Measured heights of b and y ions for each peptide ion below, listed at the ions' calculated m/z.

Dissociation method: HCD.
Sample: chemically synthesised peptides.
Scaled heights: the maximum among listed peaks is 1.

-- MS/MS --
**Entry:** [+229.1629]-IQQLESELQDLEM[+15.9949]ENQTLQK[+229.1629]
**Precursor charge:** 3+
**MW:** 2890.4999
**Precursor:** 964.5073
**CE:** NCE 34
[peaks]
343.254|0.15 (b1)
376.276|0.78 (y1)
471.313|0.17 (b2)
504.334|0.89 (y2)
599.371|0.36 (b3)
617.418|0.62 (y3)
712.456|0.39 (b4)
718.466|0.79 (y4)
841.498|0.70 (b5)
846.525|0.18 (y5)
928.530|0.26 (b6)
960.568|0.31 (y6)
1057.573|1.00 (b7)
1089.610|0.17 (y7)
1170.657|0.51 (b8)
1236.646|0.06 (y8)
1298.715|0.31 (b9)
1413.742|0.33 (b10)
1526.826|0.07 (b11)

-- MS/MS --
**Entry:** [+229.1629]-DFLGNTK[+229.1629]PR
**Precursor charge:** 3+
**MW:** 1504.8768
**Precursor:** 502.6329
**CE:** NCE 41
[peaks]
175.119|0.61 (y1)
272.172|0.52 (y2)
315.218|0.09 (y3^2)
345.197|0.82 (b1)
365.742|0.04 (y4^2)
451.274|0.11 (y6^2)
492.266|1.00 (b2)
507.816|0.14 (y7^2)
581.351|0.54 (y8^2)
605.350|0.39 (b3)
617.863|0.30 (b7^2)
629.430|0.04 (y3)
662.371|0.50 (b4)
730.477|0.05 (y4)
776.414|0.33 (b5)
844.520|0.07 (y5)
877.462|0.20 (b6)
901.542|0.36 (y6)
1014.626|0.09 (y7)

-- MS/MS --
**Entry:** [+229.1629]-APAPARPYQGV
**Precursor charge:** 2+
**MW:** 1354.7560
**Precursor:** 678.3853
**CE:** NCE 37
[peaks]
118.086|0.02 (y1)
175.108|0.02 (y2)
301.207|1.00 (b1)
303.166|0.05 (y3)
397.248|0.12 (b6^2)
398.260|0.05 (b2)
444.240|0.02 (y8^2)
469.297|0.22 (b3)
527.306|0.01 (b8^2)
563.282|0.07 (y5)
591.335|0.03 (b9^2)
619.846|0.02 (b10^2)
637.387|0.05 (b5)
719.383|0.01 (y6)
793.488|0.01 (b6)
887.473|0.08 (y8)
958.510|0.04 (y9)
1055.563|0.45 (y10)

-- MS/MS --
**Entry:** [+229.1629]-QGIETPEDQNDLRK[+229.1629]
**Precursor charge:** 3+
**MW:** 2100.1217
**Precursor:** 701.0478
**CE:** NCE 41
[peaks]
266.692|0.05 (y2^2)
323.234|1.00 (y3^2)
358.229|0.51 (b1)
376.276|0.61 (y1)
380.748|0.05 (y4^2)
415.250|0.56 (b2)
437.769|0.01 (y5^2)
501.798|0.62 (y6^2)
528.334|0.51 (b3)
532.377|0.04 (y2)
559.312|0.13 (y7^2)
645.461|0.39 (y3)
657.377|0.83 (b4)
672.359|0.23 (y9^2)
722.883|0.12 (y10^2)
758.425|0.50 (b5)
787.405|0.06 (y11^2)
843.947|0.02 (y12^2)
863.434|0.04 (b13^2)
872.457|0.24 (y13^2)
874.531|0.04 (y5)
984.520|0.09 (b7)
1002.589|0.18 (y6)
1099.547|0.21 (b8)
1117.616|0.07 (y7)
1227.605|0.03 (b9)
1246.659|0.05 (y8)
1343.712|0.29 (y9)
1444.759|0.05 (y10)
1456.675|0.05 (b11)
1569.759|0.02 (b12)
1573.802|0.06 (y11)
1743.907|0.03 (y13)

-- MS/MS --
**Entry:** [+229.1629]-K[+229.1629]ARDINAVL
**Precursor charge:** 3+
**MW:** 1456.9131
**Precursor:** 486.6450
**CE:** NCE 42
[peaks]
132.102|0.11 (y1)
231.170|0.04 (y2)
294.218|0.01 (b1^2)
407.787|0.04 (b3^2)
465.300|0.20 (b4^2)
521.842|0.09 (b5^2)
578.864|1.00 (b6^2)
587.428|0.01 (b1)
614.382|0.16 (b7^2)

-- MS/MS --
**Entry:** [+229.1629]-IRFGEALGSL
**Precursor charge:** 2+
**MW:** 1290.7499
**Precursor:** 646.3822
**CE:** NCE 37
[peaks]
132.102|0.84 (y1)
219.134|1.00 (y2)
276.155|0.17 (y3)
343.254|0.12 (b1)
389.239|0.03 (y4)
416.748|0.50 (b5^2)
452.266|0.38 (b6^2)
460.277|0.02 (y5)
499.355|0.08 (b2)
508.808|0.28 (b7^2)
537.319|0.30 (b8^2)
580.835|0.11 (b9^2)
703.445|0.02 (b4)
832.488|0.20 (b5)
903.525|0.16 (b6)
949.510|0.02 (y9)
1016.609|0.06 (b7)
1073.630|0.06 (b8)
1160.662|0.01 (b9)

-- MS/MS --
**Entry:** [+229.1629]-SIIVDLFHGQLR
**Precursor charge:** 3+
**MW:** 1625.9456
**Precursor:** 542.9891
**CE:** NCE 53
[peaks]
175.119|0.31 (y1)
288.203|0.07 (y2)
305.675|0.10 (y5^2)
317.202|0.91 (b1)
416.262|0.03 (y3)
430.286|1.00 (b2)
473.283|0.43 (y4)
543.370|0.51 (b3)
610.342|0.13 (y5)
642.439|0.09 (b4)
757.466|0.32 (b5)

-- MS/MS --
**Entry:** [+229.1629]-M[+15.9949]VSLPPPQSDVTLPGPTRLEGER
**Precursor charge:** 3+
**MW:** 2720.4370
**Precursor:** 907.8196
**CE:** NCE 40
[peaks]
175.119|0.67 (y1)
304.162|0.02 (y2)
361.183|0.41 (y3)
377.206|0.25 (b1)
476.274|0.13 (b2)
479.259|0.05 (y8^2)
490.226|0.08 (y4)
556.296|0.38 (y10^2)
563.306|0.44 (b3)
603.310|0.15 (y5)
612.838|0.12 (y11^2)
663.362|0.09 (y12^2)
676.390|0.79 (b4)
712.896|0.99 (y13^2)
770.410|0.09 (y14^2)
773.443|0.09 (b5)
813.926|0.09 (y15^2)
926.482|0.32 (y17^2)
957.511|0.08 (y8)
975.008|0.55 (y18^2)
1014.533|0.18 (y9)
1023.534|1.00 (y19^2)
1080.076|0.12 (y20^2)
1111.585|0.31 (y10)
1123.592|0.13 (y21^2)
1173.127|0.12 (y22^2)
1224.670|0.07 (y11)
1424.786|0.12 (y13)

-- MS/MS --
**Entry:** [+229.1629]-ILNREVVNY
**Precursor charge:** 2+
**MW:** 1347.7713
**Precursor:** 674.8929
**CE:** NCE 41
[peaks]
182.081|0.23 (y1)
296.124|0.23 (y2)
343.254|1.00 (b1)
363.745|0.43 (b4^2)
428.266|0.83 (b5^2)
456.338|0.80 (b2)
477.800|0.51 (b6^2)
527.335|0.31 (b7^2)
570.381|0.63 (b3)
584.356|0.31 (b8^2)
726.482|0.11 (b4)
779.405|0.09 (y6)
855.525|0.20 (b5)
893.448|0.14 (y7)
954.593|0.20 (b6)
1006.532|0.71 (y8)

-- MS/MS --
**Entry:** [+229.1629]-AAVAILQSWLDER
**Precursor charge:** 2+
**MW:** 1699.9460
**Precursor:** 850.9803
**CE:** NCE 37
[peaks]
175.119|0.25 (y1)
301.207|0.28 (b1)
304.162|1.00 (y2)
372.244|0.38 (b2)
419.188|0.05 (y3)
471.313|0.32 (b3)
532.273|0.02 (y4)
542.350|0.40 (b4)
655.434|0.34 (b5)
718.352|0.02 (y5)
768.518|0.16 (b6)
805.384|0.06 (y6)
896.577|0.09 (b7)
933.442|0.04 (y7)
983.609|0.07 (b8)
1046.526|0.08 (y8)
1159.611|0.06 (y9)
1230.648|0.11 (y10)
1282.772|0.01 (b10)
1329.716|0.05 (y11)
1397.799|0.05 (b11)
1400.753|0.07 (y12)
1526.842|0.01 (b12)

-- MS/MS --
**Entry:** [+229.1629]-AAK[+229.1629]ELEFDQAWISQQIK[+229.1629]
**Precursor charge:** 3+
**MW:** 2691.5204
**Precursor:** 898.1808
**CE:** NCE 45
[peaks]
301.207|0.25 (b1)
365.255|0.07 (b3^2)
372.244|0.19 (b2)
373.242|0.02 (y4^2)
376.276|0.81 (y1)
429.776|0.41 (b4^2)
486.318|0.20 (b5^2)
489.360|0.34 (y2)
550.839|0.45 (b6^2)
617.418|0.16 (y3)
624.374|0.11 (b7^2)
681.887|1.00 (b8^2)
745.477|0.04 (y4)
745.916|0.30 (b9^2)
781.435|0.06 (b10^2)
832.509|0.17 (y5)
858.545|0.14 (b4)
945.593|0.07 (y6)
971.629|0.05 (b5)
1100.672|0.06 (b6)
1362.767|0.08 (b8)

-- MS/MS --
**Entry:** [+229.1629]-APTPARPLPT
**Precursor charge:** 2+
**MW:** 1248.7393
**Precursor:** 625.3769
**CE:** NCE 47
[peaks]
217.118|0.99 (y2)
292.182|0.03 (y5^2)
301.207|0.87 (b1)
330.202|0.03 (y3)
376.227|0.01 (y7^2)
398.260|0.17 (b2)
412.253|0.08 (b6^2)
427.255|0.05 (y4)
460.779|0.04 (b7^2)
499.308|1.00 (b3)
583.356|0.06 (y5)
654.393|0.02 (y6)
667.398|0.18 (b5)
751.446|0.25 (y7)
852.494|0.06 (y8)
920.552|0.01 (b7)
949.547|0.26 (y9)

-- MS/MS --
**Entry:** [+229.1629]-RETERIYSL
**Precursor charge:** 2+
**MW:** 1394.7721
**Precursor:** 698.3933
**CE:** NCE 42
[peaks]
132.102|0.29 (y1)
219.134|0.65 (y2)
373.206|0.23 (b4^2)
382.197|0.10 (y3)
386.271|0.42 (b1)
451.256|1.00 (b5^2)
507.798|0.13 (b6^2)
515.314|0.13 (b2)
589.330|0.33 (b7^2)
616.362|0.08 (b3)
632.846|0.52 (b8^2)
651.382|0.44 (y5)
745.404|0.52 (b4)
780.425|0.12 (y6)
881.473|0.27 (y7)
1010.515|0.33 (y8)